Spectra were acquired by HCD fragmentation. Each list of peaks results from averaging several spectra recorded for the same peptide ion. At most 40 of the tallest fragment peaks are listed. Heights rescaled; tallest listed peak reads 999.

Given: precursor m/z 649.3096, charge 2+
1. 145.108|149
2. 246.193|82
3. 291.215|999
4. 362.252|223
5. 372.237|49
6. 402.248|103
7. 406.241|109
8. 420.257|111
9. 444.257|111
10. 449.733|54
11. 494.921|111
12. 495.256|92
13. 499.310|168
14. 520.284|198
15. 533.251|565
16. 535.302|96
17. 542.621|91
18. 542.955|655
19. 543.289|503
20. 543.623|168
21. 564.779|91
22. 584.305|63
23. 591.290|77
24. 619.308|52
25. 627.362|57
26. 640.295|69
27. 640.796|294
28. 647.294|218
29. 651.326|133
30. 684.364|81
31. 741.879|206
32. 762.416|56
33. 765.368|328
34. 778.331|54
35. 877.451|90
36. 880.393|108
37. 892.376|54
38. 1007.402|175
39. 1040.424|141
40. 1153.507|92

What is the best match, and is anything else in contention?
#1 (+144.10)-LC(+57.02)DNMNDK(+144.10) | 99%

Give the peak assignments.
145.108 = cleaved tag | 291.215 = y1 | 406.241 = y2 | 520.284 = y3 | 533.251 = b3 | 640.796 = p-NH3++ | 647.294 = b4 | 651.326 = y4 | 765.368 = y5 | 778.331 = b5 | 880.393 = y6 | 892.376 = b6 | 1007.402 = b7 | 1040.424 = y7